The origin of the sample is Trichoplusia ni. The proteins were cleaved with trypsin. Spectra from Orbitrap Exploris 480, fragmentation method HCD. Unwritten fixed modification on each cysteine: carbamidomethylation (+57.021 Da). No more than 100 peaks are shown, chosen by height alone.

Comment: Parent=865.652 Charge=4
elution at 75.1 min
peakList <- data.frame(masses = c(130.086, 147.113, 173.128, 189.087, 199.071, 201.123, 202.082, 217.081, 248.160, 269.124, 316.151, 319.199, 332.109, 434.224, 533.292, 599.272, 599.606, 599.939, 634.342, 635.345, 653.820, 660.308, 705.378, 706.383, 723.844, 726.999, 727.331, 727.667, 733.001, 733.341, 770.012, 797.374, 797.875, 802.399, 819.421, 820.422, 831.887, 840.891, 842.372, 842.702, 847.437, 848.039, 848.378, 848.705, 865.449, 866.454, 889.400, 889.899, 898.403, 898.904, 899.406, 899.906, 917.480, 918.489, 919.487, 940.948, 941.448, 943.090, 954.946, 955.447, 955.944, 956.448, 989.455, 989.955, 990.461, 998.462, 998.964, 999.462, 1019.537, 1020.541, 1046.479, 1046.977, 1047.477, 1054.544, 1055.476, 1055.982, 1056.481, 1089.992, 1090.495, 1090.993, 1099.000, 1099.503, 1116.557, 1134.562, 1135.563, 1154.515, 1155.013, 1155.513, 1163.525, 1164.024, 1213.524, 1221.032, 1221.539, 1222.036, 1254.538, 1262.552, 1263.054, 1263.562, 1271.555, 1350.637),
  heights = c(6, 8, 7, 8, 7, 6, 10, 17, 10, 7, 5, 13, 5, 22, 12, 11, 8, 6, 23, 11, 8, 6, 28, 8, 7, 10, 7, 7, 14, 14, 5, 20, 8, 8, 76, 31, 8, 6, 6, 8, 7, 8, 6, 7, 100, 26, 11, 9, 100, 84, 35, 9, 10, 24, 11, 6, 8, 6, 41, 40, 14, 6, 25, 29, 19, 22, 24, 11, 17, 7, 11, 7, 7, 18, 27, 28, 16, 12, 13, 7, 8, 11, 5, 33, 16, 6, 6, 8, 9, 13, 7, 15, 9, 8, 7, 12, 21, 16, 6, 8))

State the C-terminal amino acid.
Lysine (K)

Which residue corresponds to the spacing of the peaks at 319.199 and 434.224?
The gap equals 115.025 and corresponds to aspartate (D), which has a residue mass of 115.027.

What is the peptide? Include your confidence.
DTVANRLFHHDSAESDLSNSEDTVNATVDATK [99%]

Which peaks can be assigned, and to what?
* 898.403 = b16 2+
* 898.904 = b16 2+ M+1
* 819.421 = y8
* 954.946 = b17 2+
* 955.447 = b17 2+ M+1
* 899.406 = b16 2+ M+2
* 1134.562 = y11
* 820.422 = y8 M+1
* 989.955 = b18-H2O 2+ M+1
* 1055.982 = b19 2+ M+1
* 705.378 = y7
* 1055.476 = b19 2+
* 989.455 = b18-H2O 2+
* 918.489 = y9
* 998.964 = b18 2+ M+1
* 634.342 = y6
* 998.462 = b18 2+
* 434.224 = y4
* 1263.054 = b23-NH3 2+
* 797.374 = b14 2+
* 990.461 = b18-H2O 2+ M+2
* 1054.544 = b9
* 217.081 = b2
* 1019.537 = y10
* 1056.481 = b19 2+ M+2
* 1263.562 = b23-NH3 2+ M+1
* 1135.563 = y11 M+1
* 1221.032 = b22 2+
* 733.341 = b20 3+ M+1
* 955.944 = b17 2+ M+2
* 733.001 = b20 3+
* 1090.495 = b20-H2O 2+ M+1
* 319.199 = y3
* 1164.024 = b21 2+ M+1
* 533.292 = y5
* 1262.552 = b23-H2O 2+
* 1089.992 = b20-H2O 2+
* 919.487 = y9 M+1
* 889.400 = b16-H2O 2+
* 1046.479 = b19-H2O 2+
* 635.345 = y6 M+1
* 999.462 = b18 2+ M+2
* 599.272 = b16 3+
* 1099.503 = b20 2+ M+1
* 917.480 = b8
* 248.160 = y2
* 202.082 = SN internal
* 1163.525 = b21 2+
* 1221.539 = b22 2+ M+1
* 899.906 = b16 2+ M+3
* 889.899 = b16-H2O 2+ M+1
* 848.039 = b23 3+
* 1155.513 = b21-H2O 2+ M+2
* 147.113 = y1
* 1099.000 = b20 2+
* 653.820 = b11 2+
* 189.087 = a2
* 1350.637 = y13
* 706.383 = y7 M+1
* 831.887 = b15-H2O 2+
* 797.875 = b14 2+ M+1
* 1222.036 = b22 2+ M+2
* 802.399 = y8-NH3
* 599.606 = b16 3+ M+1
* 1046.977 = b19-H2O 2+ M+1
* 1090.993 = b20-H2O 2+ M+2
* 1047.477 = b19-H2O 2+ M+2
* 199.071 = b2-H2O
* 848.705 = b23 3+ M+2
* 1020.541 = y10 M+1
* 173.128 = TV-CO internal
* 723.844 = b13-H2O 2+
* 848.378 = b23 3+ M+1
* 1271.555 = b23 2+
* 130.086 = y1-NH3
* 840.891 = b15 2+
* 956.448 = b17 2+ M+3
* 201.123 = TV internal
* 1154.515 = b21-H2O 2+
* 599.939 = b16 3+ M+2
* 1155.013 = b21-H2O 2+ M+1
* 316.151 = b3
* 1116.557 = y11-H2O
* 332.109 = ESD internal

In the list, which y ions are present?
y1, y2, y3, y4, y5, y6, y7, y8, y9, y10, y11 and y13.